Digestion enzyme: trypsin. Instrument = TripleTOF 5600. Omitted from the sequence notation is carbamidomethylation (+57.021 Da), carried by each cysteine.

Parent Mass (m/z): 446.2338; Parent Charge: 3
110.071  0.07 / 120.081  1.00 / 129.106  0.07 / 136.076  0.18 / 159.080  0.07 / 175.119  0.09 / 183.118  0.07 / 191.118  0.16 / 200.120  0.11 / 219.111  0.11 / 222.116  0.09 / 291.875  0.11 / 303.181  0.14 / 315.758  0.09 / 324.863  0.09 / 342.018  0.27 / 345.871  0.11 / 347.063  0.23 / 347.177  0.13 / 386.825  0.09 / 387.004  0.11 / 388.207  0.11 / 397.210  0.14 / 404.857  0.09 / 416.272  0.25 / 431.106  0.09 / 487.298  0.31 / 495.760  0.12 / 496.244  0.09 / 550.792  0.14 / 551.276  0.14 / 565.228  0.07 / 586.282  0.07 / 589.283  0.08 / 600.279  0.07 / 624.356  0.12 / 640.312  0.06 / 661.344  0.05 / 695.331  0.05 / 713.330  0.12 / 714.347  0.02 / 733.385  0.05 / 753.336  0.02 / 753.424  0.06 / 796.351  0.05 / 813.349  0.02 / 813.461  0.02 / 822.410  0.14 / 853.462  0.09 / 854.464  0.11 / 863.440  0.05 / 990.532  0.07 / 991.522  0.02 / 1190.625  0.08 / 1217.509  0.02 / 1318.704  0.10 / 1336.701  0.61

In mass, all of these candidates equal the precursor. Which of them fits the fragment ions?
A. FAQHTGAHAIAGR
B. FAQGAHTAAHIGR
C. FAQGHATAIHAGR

The answer is A. Compare the matched b and y ions: 10 for A, 7 for B and 8 for C.

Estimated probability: 0.99
Peaks accounted for: 110.07 (Imm-H), 120.08 (Imm-F), 175.12 (y(1)), 191.12 (a(2)), 200.12 (y(4)-NH3(2+)), 219.11 (b(2)), 303.18 (y(3)), 347.18 (b(3)), 397.21 (y(12)(3+)), 487.30 (y(5)), 495.76 (y(10)(2+)), 550.79 (y(11)-H2O(2+)), 551.28 (y(11)-NH3(2+)), 624.36 (y(6)), 695.33 (b(7)-H2O), 713.33 (b(7)), 853.46 (y(9)), 990.53 (y(10))